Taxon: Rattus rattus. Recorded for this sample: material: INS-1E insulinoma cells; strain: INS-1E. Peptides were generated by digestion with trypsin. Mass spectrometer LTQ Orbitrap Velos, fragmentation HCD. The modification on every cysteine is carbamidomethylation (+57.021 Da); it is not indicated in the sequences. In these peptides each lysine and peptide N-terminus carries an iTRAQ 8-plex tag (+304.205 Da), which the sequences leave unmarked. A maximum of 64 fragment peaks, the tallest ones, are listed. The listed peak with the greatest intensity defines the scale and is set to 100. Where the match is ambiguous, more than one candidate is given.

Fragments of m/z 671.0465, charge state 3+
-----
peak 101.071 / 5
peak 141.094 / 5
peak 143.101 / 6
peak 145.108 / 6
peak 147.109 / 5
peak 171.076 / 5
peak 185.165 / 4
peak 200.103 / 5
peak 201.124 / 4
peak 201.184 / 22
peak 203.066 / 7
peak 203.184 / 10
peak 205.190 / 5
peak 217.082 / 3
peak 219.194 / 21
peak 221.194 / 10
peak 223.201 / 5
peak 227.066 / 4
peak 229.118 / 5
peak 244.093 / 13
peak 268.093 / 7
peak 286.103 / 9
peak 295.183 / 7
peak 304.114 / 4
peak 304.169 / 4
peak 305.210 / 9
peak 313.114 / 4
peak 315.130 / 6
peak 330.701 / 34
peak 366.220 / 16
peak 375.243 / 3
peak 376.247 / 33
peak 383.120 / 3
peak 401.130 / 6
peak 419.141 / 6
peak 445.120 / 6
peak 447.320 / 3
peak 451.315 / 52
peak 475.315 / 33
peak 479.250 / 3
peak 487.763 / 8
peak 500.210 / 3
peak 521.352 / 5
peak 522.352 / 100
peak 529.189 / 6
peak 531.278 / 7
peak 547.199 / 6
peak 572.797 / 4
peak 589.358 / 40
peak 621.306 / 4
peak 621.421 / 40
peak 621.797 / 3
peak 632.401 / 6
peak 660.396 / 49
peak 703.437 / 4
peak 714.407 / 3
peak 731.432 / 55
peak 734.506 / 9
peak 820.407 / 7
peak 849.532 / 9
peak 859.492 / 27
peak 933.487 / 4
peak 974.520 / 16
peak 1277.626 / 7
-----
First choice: AVNAAQDSTDLVAK (0.99)
Modifications: only the fixed ones; Chemical formula: C72[13C]14H147N23[15N]2O29; Calculated monoisotopic mass: 2010.1207 Da; Precursor mass error: -1.5 ppm; Intensity explained: 69%; Cleavages seen: 12 of 13; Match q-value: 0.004; Measured neutral mass: 2010.118 Da; Cleavage: one end was not made by the enzyme; Order not fixed by the main ion series: S8-T9
Identified fragments: 451.315 -> y1, 522.352 -> y2, 621.421 -> y3, 734.506 -> y4, 849.532 -> y5, 376.247 -> b1, 475.315 -> b2, 589.358 -> b3, 660.396 -> b4, 731.432 -> b5, 859.492 -> b6, 974.520 -> b7, 1277.626 -> b10, 714.407 -> b5-NH3, 447.320 -> a2, 632.401 -> a4, 703.437 -> a5, 200.103 -> internal AQ, 201.124 -> internal DL-CO, 203.066 -> internal DS, 217.082 -> internal TD, 229.118 -> internal DL, 244.093 -> internal QD, 286.103 -> internal DST-H2O, 304.114 -> internal DST, 315.130 -> internal AQD, 419.141 -> internal DSTD, 101.071 -> immonium Q, 305.210 -> cleaved tag